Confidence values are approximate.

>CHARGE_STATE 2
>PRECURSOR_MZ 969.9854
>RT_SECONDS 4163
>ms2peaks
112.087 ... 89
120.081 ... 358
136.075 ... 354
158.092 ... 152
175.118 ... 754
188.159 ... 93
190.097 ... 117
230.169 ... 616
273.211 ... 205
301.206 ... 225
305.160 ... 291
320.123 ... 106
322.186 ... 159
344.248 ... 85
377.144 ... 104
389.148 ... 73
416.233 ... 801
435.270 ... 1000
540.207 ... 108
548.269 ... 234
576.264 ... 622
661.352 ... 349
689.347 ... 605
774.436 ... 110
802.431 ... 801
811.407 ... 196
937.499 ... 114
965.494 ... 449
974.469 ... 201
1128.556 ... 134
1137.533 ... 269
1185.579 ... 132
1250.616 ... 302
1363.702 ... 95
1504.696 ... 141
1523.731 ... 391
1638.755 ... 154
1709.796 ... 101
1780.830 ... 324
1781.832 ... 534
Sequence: [TMT6plex]-ADC[Carbamidomethyl]ILYYGFGDIFR
Confidence: 0.99
Could also be: nothing close
Molecular formula: C88[13C]4H132N19[15N]O24S
Monoisotopic mass: 1937.9549 Da
Error: +0.7 ppm
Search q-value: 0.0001
Source protein: ATP-dependent DNA helicase Q1 (RECQL, P46063)
Location: 412-425
Neutral mass: 1937.956 Da
Order not shown by the fragments: F9-D11
Annotated peaks: immonium R-17 = 112.087, immonium F = 120.081, immonium Y = 136.075, y1-17 = 158.092, y1 = 175.118, tag ion = 230.169, a1 = 273.211, b1 = 301.206, y2-17 = 305.160, internal FGD = 320.123, y2 = 322.186, internal GFGD = 377.144, internal DC[Carbamidomethyl]I = 389.148, b2 = 416.233, y3 = 435.270, a3 = 548.269, b3 = 576.264, a4 = 661.352, b4 = 689.347, a5 = 774.436, b5 = 802.431, y7 = 811.407, a6 = 937.499, b6 = 965.494, y8 = 974.469, b7 = 1128.556, y9 = 1137.533, b8 = 1185.579, y10 = 1250.616, y11 = 1363.702, b11 = 1504.696, y12 = 1523.731, y13 = 1638.755

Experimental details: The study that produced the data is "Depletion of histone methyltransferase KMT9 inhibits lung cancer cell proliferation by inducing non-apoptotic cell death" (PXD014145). The sample material stems from Homo sapiens. Experimental condition: strain: A549; material: cells; time: 3 days after transfection; medium: DMEM with 10% fetal calf serum; mixed conditions: siControl and siKMT9alpha knock-down, 4 replicates each. The proteins had been digested by trypsin. Mass spectrometer Q Exactive, fragmentation HCD.